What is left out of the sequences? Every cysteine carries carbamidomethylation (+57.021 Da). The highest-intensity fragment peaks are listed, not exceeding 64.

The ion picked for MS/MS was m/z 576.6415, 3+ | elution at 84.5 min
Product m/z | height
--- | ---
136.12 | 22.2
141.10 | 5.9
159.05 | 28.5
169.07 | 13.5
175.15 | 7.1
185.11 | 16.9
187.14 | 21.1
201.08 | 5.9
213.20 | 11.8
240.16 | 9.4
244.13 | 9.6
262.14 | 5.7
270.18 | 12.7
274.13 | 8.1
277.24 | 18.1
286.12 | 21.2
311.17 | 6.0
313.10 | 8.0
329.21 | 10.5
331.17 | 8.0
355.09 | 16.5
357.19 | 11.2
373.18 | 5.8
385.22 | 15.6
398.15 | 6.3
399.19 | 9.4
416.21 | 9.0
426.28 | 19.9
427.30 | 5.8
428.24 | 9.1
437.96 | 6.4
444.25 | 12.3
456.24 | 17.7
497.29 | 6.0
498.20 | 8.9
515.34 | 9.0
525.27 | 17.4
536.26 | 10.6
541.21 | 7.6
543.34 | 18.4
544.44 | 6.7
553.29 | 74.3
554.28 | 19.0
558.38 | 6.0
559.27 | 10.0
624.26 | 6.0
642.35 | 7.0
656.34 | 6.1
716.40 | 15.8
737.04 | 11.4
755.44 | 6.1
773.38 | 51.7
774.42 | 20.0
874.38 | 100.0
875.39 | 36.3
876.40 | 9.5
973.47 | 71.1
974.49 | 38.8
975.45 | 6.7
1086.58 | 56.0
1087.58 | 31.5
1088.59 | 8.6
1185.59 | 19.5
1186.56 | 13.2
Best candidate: VSADGLVIVTGYPGHSR
Match confidence: confident
Modifications: none; Chemical formula: C76H122N22O24; Calculated monoisotopic mass: 1726.9002 Da; Explained intensity: 75%; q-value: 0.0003; Taxon: Solanum lycopersicum; Neutral mass: 1726.903 Da
Peak assignments: 874.38 (y8), 553.29 (y5), 973.47 (y9), 1086.58 (y10), 773.38 (y7), 974.49 (y9 isotope), 875.39 (y8 isotope), 1087.58 (y10 isotope), 159.05 (a2), 136.12 (immonium Y), 187.14 (b2), 774.42 (y7 isotope), 1185.59 (y11), 554.28 (y5 isotope), 543.34 (b6), 277.24 (y5++), 456.24 (y4), 525.27 (b6-H2O), 355.09 (b4-H2O), 716.40 (y6), 169.07 (b2-H2O), 1186.56 (y11 isotope), 536.26 (y5-NH3), 244.13 (y2-H2O), 240.16 (b3-H2O), 399.19 (y3), 515.34 (a6), 175.15 (y1), 642.35 (b7), 544.44 (b6 isotope), 437.96 (y8++), 755.44 (b8), 656.34 (b14-H2O++), 624.26 (b7-H2O), 373.18 (b4), 262.14 (y2)

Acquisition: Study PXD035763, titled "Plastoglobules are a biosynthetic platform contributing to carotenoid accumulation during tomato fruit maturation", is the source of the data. The sample under study is from Solanum lycopersicum. Conditions of this sample: strain: Micro-Tom; material: fruit plastoglobules. Digestion protease: trypsin. For these measurements the instrument was Orbitrap Exploris 480. Fragment tolerance: 0.5 m/z.